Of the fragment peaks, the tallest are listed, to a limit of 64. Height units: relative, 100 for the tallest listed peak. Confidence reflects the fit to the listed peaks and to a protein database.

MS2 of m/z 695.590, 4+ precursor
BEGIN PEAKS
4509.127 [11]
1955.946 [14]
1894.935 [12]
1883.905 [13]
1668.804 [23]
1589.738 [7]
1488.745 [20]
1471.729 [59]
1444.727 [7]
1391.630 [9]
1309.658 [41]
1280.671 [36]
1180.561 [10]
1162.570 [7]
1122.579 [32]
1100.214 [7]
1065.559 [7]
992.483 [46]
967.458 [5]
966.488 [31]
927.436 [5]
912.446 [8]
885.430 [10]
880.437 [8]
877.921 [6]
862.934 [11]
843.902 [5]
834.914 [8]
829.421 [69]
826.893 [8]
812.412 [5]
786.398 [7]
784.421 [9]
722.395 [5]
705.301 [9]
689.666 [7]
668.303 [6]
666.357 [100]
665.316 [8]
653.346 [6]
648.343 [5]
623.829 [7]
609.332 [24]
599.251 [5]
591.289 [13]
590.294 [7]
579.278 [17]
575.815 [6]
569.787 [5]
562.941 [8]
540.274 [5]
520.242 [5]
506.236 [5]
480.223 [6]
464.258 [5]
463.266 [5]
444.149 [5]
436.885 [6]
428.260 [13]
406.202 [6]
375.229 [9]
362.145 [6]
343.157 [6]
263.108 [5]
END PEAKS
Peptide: HVNIDHLHVGWYQSTYYGSFVTR
Probability: 0.99
Elemental formula: C129H179N35O35; Share of listed intensity explained: 58%; Bond coverage: 14 of 22; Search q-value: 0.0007; Organism: Mus musculus; Measured neutral mass: 2778.331 Da; Order not shown by the fragments: H1-I4, H6-L7, S19-F20, V21-R23
Annotated peaks: 343.157 [internal NID], 375.229 [y3+], 406.202 [y7-H2O++], 436.885 [b11+++], 464.258 [b4+], 506.236 [internal VGWY], 562.941 [b14+++], 579.278 [b5+], 609.332 [y5+], 648.343 [y6-H2O+], 666.357 [y6+], 812.412 [b7-NH3+], 829.421 [b7+], 834.914 [b14-H2O++], 843.902 [b14++], 885.430 [b15-H2O++], 966.488 [b8+], 967.458 [b16-NH3++], 992.483 [y8+], 1065.559 [b9+], 1122.579 [b10+], 1162.570 [y10-H2O+], 1180.561 [y10+], 1471.729 [b12+], 1668.804 [b14-H2O+]

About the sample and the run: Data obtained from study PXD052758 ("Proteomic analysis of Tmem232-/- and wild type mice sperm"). The sample under study is from Mus musculus. The sample: material: sperm from caudal epididymis; time: 8 weeks old; multiplexed genotypes: Tmem232 knockout and wild type. Protease for the digest: trypsin. Instrument | timsTOF Pro. The software merged each recognised isotope cluster into one peak at charge 1.